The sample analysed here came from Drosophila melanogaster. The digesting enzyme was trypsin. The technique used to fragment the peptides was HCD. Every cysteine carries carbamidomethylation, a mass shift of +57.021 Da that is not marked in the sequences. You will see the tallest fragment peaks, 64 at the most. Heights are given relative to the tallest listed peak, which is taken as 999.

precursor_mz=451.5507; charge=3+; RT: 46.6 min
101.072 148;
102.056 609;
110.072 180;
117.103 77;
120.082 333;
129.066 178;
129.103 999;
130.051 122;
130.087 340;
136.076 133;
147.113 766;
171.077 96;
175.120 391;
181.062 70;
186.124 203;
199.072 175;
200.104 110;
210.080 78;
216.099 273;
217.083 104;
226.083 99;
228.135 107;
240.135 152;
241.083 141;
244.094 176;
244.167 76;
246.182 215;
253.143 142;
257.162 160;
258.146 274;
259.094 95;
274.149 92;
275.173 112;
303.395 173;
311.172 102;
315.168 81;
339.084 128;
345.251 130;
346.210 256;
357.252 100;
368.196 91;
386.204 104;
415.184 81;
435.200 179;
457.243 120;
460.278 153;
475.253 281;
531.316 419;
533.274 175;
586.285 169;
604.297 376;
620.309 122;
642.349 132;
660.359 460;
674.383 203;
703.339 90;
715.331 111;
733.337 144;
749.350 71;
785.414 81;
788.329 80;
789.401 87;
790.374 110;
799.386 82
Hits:
- AGKEFSEEEAQK, probability 0.99
Monoisotopic mass: 1351.6256 Da | Share of listed intensity explained: 51% | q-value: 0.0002 | Protein: Probable methylcrotonoyl-CoA carboxylase beta chain, mitochondrial (Mccc2, Q9V9A7) | Protein positions: 508-519 | Protein's organism: Drosophila melanogaster | Order not shown by the fragments: A1-G2
Annotated peaks:
147.113,y1
275.173,y2
346.210,y3
475.253,y4
604.297,y5
733.337,y6
129.066,b2
257.162,b3
386.204,b4
533.274,b5
620.309,b6
749.350,b7
129.103,y1-H2O
130.087,y1-NH3
258.146,y2-NH3
457.243,y4-H2O
586.285,y5-H2O
715.331,y6-H2O
240.135,b3-NH3
368.196,b4-H2O
101.072,a2
315.168,int. GKE
102.056,immonium E
120.082,immonium F